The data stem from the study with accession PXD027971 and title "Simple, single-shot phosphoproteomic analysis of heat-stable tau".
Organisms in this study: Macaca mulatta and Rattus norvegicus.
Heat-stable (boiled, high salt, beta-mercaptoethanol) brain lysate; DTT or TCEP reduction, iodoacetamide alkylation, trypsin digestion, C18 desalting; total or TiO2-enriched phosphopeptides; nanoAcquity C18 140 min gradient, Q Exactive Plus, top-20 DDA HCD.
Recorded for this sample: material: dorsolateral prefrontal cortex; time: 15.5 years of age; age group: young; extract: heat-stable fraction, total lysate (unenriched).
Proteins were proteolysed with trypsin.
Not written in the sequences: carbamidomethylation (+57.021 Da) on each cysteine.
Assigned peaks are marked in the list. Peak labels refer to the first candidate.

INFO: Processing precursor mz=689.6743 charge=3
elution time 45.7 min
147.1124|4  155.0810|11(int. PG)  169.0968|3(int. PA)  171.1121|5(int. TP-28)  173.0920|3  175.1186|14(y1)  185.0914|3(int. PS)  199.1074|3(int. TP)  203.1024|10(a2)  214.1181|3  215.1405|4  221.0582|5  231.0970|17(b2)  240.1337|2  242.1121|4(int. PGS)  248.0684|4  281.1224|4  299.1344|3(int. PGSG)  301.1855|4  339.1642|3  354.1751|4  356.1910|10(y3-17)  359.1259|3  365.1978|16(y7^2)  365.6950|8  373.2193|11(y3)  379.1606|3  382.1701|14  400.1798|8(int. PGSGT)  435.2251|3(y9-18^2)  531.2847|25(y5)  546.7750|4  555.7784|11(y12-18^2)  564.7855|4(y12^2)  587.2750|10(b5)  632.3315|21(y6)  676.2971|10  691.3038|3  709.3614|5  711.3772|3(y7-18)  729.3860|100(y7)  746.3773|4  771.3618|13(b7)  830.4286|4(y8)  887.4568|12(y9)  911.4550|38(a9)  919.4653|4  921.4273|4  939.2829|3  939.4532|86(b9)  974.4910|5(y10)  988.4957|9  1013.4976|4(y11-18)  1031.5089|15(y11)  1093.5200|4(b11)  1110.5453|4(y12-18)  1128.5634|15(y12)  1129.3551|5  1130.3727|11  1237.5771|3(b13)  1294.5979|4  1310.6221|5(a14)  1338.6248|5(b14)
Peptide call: TEEARPSPAPGSGTPTGTPTR
Conf.: 99%
Modified residues: none; Molecular formula: C85H139N27O33; Theoretical neutral mass: 2066.0029 Da; Mass error: -0.9 ppm; Matched intensity: 79%; Bond coverage: 13 of 20; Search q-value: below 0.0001; Observed mass: 2066.001 Da; Residues the ladder does not order: T1-E2, E3-R5, P6-S7, P8-A9, G17-T18, P19-T20